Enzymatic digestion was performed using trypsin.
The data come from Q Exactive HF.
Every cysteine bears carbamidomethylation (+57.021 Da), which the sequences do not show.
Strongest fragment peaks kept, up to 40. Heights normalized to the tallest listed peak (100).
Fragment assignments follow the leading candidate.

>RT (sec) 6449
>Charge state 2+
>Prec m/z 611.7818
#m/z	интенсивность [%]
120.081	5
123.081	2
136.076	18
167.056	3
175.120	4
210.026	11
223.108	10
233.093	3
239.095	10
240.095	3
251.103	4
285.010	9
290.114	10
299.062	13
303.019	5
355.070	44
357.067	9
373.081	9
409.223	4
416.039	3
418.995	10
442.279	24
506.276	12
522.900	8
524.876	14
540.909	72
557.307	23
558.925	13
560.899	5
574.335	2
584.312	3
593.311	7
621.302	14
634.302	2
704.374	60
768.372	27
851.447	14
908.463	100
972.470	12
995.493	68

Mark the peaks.
Imm-F 120.08
Imm-Y 136.08
y1+ 175.12
a2+ 223.11
b2-H2O+ 233.09
b2+ 251.10
b3-H2O+ 290.11
y4-CH4SO+ 442.28
y4+ 506.28
y5-CH4SO+ 557.31
y5+ 621.30
y6-CH4SO+ 704.37
y6+ 768.37
y7-CH4SO+ 851.45
y8-CH4SO+ 908.46
y8+ 972.47
y9-CH4SO+ 995.49

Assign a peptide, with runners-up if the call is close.
YSGFFDALM(+15.99)R [99%]